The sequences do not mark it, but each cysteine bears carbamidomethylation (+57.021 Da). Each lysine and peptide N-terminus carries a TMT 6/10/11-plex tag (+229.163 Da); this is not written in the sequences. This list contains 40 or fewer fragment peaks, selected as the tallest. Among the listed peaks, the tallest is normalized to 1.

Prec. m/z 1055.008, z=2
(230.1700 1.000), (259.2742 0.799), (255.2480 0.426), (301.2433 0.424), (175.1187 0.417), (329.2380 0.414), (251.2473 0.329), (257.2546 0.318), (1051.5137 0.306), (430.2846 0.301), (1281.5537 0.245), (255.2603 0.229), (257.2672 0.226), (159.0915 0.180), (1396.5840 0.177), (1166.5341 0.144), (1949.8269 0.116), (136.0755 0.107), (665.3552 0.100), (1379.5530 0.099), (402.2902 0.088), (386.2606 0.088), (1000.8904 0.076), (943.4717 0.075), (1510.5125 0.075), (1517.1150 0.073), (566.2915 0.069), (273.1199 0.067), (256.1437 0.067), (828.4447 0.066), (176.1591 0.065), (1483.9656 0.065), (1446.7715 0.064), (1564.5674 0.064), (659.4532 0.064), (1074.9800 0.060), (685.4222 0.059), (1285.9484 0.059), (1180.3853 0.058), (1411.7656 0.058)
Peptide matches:
1. VTPWN[Deamidated]DDGGGNTVYLDR (99%)
Calculated monoisotopic mass: 2108.0014 Da
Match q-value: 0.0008
Protein: Uncharacterized protein (MGAL_10B069471, A0A8B6C1E0)
Protein positions: 29-45
Peak labels:
- 175.1187: y_1 +R
- 566.2915: y_4 +YLD
- 665.3552: y_5 +V
- 1051.5137: y_10
- 1166.5341: y_11 +D
- 1281.5537: y_12 +D
- 1396.5840: y_13 +N[Deamidated]
- 329.2380: b_1 +V
- 430.2846: b_2 +T
- 828.4447: b_5 +PWN[Deamidated]
- 943.4717: b_6 +D
- 273.1199: y_2-NH3
- 1379.5530: y_13-NH3
- 301.2433: a_1
- 402.2902: a_2
- 136.0755: imm Y
- 159.0915: imm W
- 230.1700: cleaved tag

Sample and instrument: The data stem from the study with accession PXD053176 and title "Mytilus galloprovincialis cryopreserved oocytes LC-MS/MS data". Origin (species): Mytilus galloprovincialis. Sample details: material: oocytes; multiplexed conditions: seawater control, DMSO 1.5 M, ethylene glycol 1.5 M, each cryoprotectant with flash freezing or monitored slow freezing; fraction: 3. The digesting enzyme was trypsin. MS used: LTQ Orbitrap Elite.